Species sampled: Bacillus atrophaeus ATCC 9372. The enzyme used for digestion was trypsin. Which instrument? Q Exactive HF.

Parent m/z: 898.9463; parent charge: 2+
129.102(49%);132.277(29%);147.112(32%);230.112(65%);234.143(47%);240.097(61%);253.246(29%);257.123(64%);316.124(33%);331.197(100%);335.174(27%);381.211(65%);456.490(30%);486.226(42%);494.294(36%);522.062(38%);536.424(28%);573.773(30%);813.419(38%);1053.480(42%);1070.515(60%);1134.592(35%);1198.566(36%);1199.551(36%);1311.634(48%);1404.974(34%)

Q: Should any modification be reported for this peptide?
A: Yes, the peptide carries oxidation on M10.

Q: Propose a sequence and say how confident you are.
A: TQQQLQQETM[+15.9949]ALFSK, confident, 99%

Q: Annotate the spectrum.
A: {"y1": 147.11, "y2": 234.14, "y3": 381.21, "y4": 494.29, "y7": 813.42, "y9": 1070.52, "y10": 1198.57, "b2": 230.11, "b4": 486.23, "y1-18": 129.10, "y9-17": 1053.48, "int. QQ": 257.12}

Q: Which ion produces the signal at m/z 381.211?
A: Ion: y3. m/z: 381.211. Corresponds to the last 3 residues (FSK), charge 1+.